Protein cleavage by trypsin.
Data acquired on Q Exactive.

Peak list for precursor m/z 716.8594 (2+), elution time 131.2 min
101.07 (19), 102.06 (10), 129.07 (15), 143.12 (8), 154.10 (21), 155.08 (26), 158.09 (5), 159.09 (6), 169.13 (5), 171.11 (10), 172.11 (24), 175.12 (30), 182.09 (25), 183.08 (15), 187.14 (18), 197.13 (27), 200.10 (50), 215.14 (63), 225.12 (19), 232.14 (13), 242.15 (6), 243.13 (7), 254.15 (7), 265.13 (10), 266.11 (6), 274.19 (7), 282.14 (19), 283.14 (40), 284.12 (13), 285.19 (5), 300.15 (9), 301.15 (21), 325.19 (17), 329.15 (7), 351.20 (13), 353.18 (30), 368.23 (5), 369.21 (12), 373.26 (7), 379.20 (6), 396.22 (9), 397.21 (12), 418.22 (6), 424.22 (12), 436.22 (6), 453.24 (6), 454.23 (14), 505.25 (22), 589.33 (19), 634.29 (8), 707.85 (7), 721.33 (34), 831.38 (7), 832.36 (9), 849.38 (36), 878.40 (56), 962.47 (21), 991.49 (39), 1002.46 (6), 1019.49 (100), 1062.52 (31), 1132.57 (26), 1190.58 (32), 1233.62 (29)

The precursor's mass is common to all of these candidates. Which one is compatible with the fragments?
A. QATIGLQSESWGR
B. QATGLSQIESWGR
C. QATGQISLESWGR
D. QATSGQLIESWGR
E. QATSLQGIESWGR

Candidate A: QATIGLQSESWGR.

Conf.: high, 99%
Peak assignments: a(1) 101.07, imm(E) 102.06, int IG-CO 143.12, y(1)-NH3 158.09, imm(W) 159.09, int IG 171.11, a(2) 172.11, y(1) 175.12, b(2)-H2O 182.09, b(2)-NH3 183.08, int TI-CO 187.14, int TI-H2O 197.13, b(2) 200.10, int TI 215.14, y(2) 232.14, int LQ 242.15, b(3)-H2O 283.14, b(3)-NH3 284.12, b(3) 301.15, b(4)-H2O 396.22, b(4)-NH3 397.21, y(3) 418.22, b(5)-H2O 453.24, b(5)-NH3 454.23, y(4) 505.25, y(5) 634.29, p-H2O^2 707.85, y(6) 721.33, y(7)-H2O 831.38, y(7)-NH3 832.36, y(7) 849.38, y(8) 962.47, y(9)-NH3 1002.46, y(9) 1019.49, y(10) 1132.57, y(11) 1233.62
Likely also present: EIGAALC[Carbamidomethyl]ESEVVR (2+, m/z 716.86): b(2) 243.13, y(2) 274.19, b(3) 300.15, y(3) 373.26, y(5) 589.33, y(7) 878.40, y(8) 991.49, y(9) 1062.52, y(11) 1190.58